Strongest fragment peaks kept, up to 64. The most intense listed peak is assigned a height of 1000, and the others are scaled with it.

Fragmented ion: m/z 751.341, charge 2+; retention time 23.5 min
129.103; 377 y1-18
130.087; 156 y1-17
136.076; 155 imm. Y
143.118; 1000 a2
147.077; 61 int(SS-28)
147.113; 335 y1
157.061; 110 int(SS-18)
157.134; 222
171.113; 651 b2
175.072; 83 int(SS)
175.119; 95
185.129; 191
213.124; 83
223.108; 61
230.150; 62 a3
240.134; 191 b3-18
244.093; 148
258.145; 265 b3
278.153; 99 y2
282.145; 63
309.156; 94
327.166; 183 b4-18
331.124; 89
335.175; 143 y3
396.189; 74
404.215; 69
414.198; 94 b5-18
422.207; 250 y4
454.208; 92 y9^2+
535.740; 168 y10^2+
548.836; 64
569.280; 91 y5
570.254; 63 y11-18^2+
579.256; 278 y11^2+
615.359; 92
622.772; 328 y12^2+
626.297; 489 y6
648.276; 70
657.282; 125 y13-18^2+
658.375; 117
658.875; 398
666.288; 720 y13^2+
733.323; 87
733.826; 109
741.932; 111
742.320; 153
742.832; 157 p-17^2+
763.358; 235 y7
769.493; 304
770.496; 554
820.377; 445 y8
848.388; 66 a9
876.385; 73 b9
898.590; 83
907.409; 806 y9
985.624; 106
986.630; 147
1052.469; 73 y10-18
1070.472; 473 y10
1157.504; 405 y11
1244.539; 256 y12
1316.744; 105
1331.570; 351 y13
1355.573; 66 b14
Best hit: GLSSSYSGHGFSGMK - confident
Mods: none
Chemical formula: C64H96N18O22S
Calculated monoisotopic mass: 1500.6667 Da
Cleavages seen: 13 of 14
Species: Photorhabdus laumondii
Neutral mass: 1500.667 Da

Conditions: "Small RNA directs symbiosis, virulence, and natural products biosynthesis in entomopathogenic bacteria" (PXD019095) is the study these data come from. The origin of the sample is Photorhabdus laumondii. Digestion: trypsin. Instrument for these spectra: Q Exactive.